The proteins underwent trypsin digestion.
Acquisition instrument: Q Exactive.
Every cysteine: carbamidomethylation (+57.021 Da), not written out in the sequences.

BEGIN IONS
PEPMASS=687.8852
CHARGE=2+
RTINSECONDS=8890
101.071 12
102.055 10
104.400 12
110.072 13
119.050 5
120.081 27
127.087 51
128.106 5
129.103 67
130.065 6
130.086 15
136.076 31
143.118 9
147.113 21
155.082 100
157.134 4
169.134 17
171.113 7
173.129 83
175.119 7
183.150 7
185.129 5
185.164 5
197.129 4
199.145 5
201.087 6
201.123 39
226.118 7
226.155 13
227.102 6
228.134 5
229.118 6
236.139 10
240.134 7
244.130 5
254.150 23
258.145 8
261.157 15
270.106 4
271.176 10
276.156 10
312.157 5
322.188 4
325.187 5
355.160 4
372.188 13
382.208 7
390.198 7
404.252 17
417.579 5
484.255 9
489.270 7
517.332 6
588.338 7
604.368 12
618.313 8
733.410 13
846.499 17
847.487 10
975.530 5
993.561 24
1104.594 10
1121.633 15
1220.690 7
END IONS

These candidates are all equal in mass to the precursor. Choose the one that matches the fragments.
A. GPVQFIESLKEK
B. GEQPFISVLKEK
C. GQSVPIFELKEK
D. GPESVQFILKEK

A: GPVQFIESLKEK. b and y ions matched: 13 for A, 4 for B, 5 for C and 6 for D.

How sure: 99%
Annotated peaks: 101.071 (imm(Q)) | 102.055 (imm(E)) | 120.081 (imm(F)) | 127.087 (a2+) | 129.103 (y1-H2O+) | 130.086 (y1-NH3+) | 147.113 (y1+) | 155.082 (b2+) | 169.134 (int(PV-CO)) | 173.129 (int(SL-CO)) | 197.129 (int(PV)) | 201.123 (int(SL)) | 226.155 (a3+) | 228.134 (int(VQ)) | 236.139 (b3-H2O+) | 254.150 (b3+) | 258.145 (y2-H2O+) | 276.156 (y2+) | 325.187 (int(PVQ)) | 382.208 (b4+) | 404.252 (y3+) | 517.332 (y4+) | 604.368 (y5+) | 733.410 (y6+) | 846.499 (y7+) | 993.561 (y8+) | 1104.594 (y9-NH3+) | 1121.633 (y9+) | 1220.690 (y10+)